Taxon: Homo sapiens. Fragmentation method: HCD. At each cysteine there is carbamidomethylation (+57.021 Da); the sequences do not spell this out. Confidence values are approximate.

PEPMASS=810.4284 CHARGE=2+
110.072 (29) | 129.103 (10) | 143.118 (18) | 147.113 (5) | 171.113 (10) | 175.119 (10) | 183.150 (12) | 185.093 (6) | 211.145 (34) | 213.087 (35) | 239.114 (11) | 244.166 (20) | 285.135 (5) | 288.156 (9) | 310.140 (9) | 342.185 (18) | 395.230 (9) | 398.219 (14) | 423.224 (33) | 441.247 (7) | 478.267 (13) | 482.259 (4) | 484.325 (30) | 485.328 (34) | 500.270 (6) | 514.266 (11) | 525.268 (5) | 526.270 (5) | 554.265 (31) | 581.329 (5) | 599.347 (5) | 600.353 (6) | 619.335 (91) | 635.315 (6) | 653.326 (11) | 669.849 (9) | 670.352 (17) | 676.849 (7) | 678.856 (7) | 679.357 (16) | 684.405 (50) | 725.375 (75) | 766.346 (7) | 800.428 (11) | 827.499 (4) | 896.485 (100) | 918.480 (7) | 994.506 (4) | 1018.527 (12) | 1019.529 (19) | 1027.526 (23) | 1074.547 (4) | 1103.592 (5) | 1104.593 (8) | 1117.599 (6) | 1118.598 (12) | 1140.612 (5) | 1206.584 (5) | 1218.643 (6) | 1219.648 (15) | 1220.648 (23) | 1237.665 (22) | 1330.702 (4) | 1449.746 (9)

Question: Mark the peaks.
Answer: 147.113 y1 +K, 244.166 y2 +P, 684.405 y6, 896.485 y8 +PD, 1027.526 y9 +M, 514.266 y9^2, 1140.612 y10 +L, 1237.665 y11 +P, 619.335 y11^2, 676.849 y12^2 +D, 1449.746 y13 +P, 725.375 y13^2, 171.113 b2 +AV, 129.103 y1-18, 1219.648 y11-18, 143.118 a2, 183.150 int PL-28, 185.093 int PS, 211.145 int PL, 213.087 int PD, 310.140 int PDP, 342.185 int PLM, 423.224 int PDPL, 441.247 int PSKQ, 525.268 int PDPSK, 554.265 int PDPLM, 653.326 int PDPSKQ, 1220.648 y11-18 iso1

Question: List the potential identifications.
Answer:
* AVPDPLMPDPSKQPK (prob. 0.99)

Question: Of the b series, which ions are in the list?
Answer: b2.

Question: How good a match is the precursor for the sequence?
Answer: The deviation from the calculated m/z of 810.4267 is +2.1 ppm.